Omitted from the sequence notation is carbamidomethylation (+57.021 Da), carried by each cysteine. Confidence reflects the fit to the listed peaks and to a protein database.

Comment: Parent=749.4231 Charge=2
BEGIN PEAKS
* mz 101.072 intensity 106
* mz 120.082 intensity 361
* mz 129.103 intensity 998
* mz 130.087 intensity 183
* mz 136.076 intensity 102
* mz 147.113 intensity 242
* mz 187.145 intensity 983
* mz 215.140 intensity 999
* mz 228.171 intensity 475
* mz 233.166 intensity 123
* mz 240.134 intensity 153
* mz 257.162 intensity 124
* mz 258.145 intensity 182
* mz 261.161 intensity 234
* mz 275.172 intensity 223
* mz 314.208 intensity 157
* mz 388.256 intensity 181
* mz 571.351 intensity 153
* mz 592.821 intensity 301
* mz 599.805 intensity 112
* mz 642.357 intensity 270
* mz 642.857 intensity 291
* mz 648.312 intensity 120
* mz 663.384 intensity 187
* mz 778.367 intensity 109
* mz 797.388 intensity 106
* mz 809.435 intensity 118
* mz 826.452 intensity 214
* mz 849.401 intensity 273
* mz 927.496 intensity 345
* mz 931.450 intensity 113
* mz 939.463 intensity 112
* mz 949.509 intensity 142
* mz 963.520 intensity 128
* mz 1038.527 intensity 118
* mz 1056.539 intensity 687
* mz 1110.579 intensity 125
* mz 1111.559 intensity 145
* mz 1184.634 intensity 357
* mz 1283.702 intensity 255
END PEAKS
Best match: TIVKETYGAFLQK
Est. probability: 0.99
Next best: none close
Monoisotopic mass: 1496.8239 Da | Error: +5.2 ppm
Peak annotations:
| m/z | ion |
|---|---|
| 101.072 | Q immonium |
| 120.082 | F immonium |
| 129.103 | y1-H2O |
| 130.087 | y1-NH3 |
| 136.076 | Y immonium |
| 147.113 | y1 |
| 187.145 | a2 |
| 215.140 | b2 |
| 228.171 | internal-VK |
| 233.166 | internal-FL-CO |
| 257.162 | y2-H2O |
| 258.145 | y2-NH3 |
| 261.161 | internal-FL |
| 275.172 | y2 |
| 314.208 | b3 |
| 388.256 | y3 |
| 571.351 | b5 |
| 592.821 | y10²⁺ |
| 642.357 | y11²⁺ |
| 642.857 | y11²⁺ 13C |
| 663.384 | y6 |
| 826.452 | y7 |
| 927.496 | y8 |
| 963.520 | b9 |
| 1038.527 | y9-H2O |
| 1056.539 | y9 |
| 1110.579 | b10 |
| 1184.634 | y10 |
| 1283.702 | y11 |

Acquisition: The origin of the sample is Homo sapiens. Experimental condition: extract: whole proteome; method: triplex SILAC (light/medium/heavy), basic reversed-phase fractionation, Q Exactive; silac mix: light DMSO, medium lenalidomide 1 uM, heavy lenalidomide 10 uM; fraction: 13. The proteins had been digested by trypsin. Fragmentation type: HCD.